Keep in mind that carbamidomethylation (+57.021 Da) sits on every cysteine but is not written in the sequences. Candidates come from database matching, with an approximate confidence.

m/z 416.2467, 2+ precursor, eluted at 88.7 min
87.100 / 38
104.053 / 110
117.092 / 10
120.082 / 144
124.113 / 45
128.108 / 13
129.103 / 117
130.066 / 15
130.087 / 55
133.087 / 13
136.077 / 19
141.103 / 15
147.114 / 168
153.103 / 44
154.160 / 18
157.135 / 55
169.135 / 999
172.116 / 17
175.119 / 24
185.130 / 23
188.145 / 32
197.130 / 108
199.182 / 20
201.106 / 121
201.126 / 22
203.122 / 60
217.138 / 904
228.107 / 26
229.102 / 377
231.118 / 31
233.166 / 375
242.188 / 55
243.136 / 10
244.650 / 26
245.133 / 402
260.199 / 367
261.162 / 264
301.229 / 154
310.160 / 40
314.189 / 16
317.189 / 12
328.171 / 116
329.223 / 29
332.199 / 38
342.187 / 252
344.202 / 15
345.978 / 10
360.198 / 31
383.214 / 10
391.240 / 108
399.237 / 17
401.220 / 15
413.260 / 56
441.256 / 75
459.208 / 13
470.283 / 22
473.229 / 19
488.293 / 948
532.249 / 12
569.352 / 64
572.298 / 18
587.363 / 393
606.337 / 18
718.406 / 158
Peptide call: LMVPMLK (prob. 0.99)
Molecular formula: C38H70N8O8S2; Calculated mass: 830.4758 Da; Mass error: +3.7 ppm; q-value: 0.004; From protein: TOG domain-containing protein (A0A8R2M1S6); Species: Bombyx mori
Ion assignments: 147.114: y1; 260.199: y2; 391.240: y3; 488.293: y4; 244.650: y4^2; 587.363: y5; 718.406: y6; 245.133: b2; 344.202: b3; 441.256: b4; 572.298: b5; 129.103: y1-H2O; 130.087: y1-NH3; 242.188: y2-H2O; 470.283: y4-H2O; 217.138: a2; 413.260: a4; 169.135: int VP-CO; 197.130: int VP; 201.106: int PM-CO; 203.122: int MV-CO; 229.102: int PM; 231.118: int MV; 328.171: int MVP; 342.187: int PML; 104.053: M immonium

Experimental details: The specimen is from Bombyx mori. Experimental condition: material: whole animal; time: egg, freshly laid (white); stage: egg. The peptides come from proteins digested with trypsin. The mass spectrometer used was Orbitrap Exploris 480, with HCD as the fragmentation method.